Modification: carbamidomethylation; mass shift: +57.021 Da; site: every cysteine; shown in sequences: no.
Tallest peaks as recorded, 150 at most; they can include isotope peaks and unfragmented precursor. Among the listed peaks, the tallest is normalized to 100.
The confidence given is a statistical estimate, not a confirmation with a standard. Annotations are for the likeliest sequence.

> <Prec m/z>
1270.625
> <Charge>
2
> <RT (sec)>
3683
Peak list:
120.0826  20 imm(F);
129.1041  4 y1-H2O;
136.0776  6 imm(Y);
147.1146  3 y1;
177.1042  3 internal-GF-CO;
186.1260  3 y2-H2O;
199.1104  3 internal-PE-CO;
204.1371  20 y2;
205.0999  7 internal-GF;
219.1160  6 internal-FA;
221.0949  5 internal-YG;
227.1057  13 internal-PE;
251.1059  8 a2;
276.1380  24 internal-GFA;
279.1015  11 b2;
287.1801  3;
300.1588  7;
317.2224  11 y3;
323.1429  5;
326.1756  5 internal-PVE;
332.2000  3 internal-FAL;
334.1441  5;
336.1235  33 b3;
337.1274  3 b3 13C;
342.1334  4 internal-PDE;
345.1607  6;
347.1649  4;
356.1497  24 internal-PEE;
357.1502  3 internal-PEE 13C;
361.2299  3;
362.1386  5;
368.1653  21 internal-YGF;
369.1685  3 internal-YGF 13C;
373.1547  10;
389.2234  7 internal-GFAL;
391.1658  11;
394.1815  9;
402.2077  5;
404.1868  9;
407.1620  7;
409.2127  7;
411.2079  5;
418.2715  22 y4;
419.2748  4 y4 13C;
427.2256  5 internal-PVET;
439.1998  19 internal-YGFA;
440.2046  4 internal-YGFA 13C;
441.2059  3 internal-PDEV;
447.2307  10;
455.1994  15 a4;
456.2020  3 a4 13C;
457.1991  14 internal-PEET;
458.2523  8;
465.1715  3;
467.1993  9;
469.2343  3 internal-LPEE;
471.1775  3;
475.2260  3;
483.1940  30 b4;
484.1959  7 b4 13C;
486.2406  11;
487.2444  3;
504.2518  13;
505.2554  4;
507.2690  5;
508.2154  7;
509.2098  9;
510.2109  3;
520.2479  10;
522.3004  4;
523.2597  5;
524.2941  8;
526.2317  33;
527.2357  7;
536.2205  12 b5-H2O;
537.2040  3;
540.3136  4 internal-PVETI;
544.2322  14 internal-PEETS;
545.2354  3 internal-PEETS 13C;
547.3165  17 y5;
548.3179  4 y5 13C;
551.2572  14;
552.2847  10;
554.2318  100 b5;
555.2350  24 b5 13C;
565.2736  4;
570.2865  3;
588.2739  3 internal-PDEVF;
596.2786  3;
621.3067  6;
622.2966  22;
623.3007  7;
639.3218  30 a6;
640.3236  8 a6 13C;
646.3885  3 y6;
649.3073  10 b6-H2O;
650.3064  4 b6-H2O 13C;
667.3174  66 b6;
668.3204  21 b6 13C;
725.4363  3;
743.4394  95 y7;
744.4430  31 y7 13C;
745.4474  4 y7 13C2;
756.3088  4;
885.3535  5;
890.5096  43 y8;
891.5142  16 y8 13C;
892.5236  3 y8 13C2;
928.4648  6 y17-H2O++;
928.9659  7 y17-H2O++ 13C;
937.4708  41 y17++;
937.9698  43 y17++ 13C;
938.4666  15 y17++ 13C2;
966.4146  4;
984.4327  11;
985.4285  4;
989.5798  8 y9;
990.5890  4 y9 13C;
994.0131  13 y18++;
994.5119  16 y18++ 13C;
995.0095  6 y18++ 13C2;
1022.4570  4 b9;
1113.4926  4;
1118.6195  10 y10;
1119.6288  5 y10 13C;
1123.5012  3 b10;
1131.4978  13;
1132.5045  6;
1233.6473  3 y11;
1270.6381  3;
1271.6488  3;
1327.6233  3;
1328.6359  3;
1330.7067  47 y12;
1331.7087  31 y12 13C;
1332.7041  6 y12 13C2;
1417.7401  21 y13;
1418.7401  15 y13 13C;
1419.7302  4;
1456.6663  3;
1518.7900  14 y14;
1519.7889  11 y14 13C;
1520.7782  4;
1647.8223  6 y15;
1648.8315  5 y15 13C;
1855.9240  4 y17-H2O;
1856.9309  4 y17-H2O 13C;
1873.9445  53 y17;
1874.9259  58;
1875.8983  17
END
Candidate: DYGFALPEETSPDEVFPVETIGK
Confidence: high
Modified residues: none | Chemical formula: C116H170N24O40 | Matched intensity: 73% | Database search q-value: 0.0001 | Protein's organism: Carnobacterium divergens

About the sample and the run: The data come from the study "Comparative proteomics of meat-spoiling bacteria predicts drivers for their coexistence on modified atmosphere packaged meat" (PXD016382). The sample: material: bacterial cells; medium: meat simulation medium; time: exponential growth phase. The enzyme used for digestion was trypsin. The mass spectrometer used was Q Exactive HF-X, with HCD as the fragmentation method.